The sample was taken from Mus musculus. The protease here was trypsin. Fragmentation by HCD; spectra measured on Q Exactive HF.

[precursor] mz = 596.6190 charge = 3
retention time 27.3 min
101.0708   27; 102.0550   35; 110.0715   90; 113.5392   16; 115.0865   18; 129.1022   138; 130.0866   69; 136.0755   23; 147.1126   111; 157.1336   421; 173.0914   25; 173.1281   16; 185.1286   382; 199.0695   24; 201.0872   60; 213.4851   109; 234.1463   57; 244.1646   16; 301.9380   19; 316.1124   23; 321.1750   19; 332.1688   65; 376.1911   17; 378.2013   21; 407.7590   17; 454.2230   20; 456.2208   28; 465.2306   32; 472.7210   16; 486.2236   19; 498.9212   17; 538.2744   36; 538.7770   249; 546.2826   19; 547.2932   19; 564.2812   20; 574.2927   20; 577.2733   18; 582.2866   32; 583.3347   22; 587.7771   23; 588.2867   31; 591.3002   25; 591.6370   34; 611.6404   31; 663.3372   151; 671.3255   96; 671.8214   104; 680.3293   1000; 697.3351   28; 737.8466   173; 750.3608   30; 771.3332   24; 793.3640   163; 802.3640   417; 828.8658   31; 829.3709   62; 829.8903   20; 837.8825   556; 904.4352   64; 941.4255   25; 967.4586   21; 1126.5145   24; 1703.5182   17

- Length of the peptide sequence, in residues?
  It contains 18 residues.

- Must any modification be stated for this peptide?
  Negative.

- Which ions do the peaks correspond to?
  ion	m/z
y1 +K	147.1126
y2 +S	234.1463
y3 +S	321.1750
y4 +G	378.2013
y5 +S	465.2306
y7 +PT	663.3372
y7^2+	332.1688
y8 +S	750.3608
y10 +GP	904.4352
y12^2+ +RD	588.2867
y14^2+ +PS	680.3293
y15^2+ +D	737.8466
y16^2+ +E	802.3640
y17^2+ +A	837.8825
b2 +IA	185.1286
b9	941.4255
y1-18	129.1022
y1-17	130.0866
y14-18^2+	671.3255
y14-17^2+	671.8214
y16-18^2+	793.3640
y17-18^2+	828.8658
y17-17^2+	829.3709
b7-18^2+	376.1911
a2	157.1336
internal AE-28	173.0914
internal AE	201.0872
internal AED	316.1124
internal DPSR	456.2208
E immonium	102.0550

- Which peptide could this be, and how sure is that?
  IAEDPSRDGPSPTSGSSK
Confidence: almost certain